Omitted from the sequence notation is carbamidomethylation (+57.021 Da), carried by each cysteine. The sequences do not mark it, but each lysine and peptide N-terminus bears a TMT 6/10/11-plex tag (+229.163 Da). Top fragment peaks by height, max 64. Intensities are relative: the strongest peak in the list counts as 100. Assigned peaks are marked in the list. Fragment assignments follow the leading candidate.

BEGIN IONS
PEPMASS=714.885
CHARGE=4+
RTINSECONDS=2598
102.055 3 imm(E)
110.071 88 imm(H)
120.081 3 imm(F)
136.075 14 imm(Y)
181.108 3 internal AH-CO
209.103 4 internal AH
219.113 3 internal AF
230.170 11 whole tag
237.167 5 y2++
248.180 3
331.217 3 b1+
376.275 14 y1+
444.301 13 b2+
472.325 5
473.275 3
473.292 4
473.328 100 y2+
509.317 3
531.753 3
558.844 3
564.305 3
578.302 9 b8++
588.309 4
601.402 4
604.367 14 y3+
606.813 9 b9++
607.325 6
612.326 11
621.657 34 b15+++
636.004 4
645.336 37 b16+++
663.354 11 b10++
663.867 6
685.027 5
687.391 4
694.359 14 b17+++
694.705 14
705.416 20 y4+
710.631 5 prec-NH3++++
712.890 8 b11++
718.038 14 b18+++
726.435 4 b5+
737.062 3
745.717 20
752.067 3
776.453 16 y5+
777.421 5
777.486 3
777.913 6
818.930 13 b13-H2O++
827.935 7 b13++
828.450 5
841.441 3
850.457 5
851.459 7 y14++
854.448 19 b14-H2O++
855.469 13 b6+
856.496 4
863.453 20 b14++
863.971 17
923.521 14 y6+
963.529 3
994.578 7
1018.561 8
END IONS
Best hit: TIPGQEYHGLVETAHAFATMPK (prob. 99%)
Modified residues: only the fixed ones
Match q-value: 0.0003
Measured neutral mass: 2855.511 Da
Specificity: one end was not made by the enzyme

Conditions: The sample was taken from Oceanidesulfovibrio marinus. Sample details: run type: fraction series; strain: CS1; material: cells. Protease: trypsin. Fragmentation by HCD; spectra measured on Q Exactive Plus.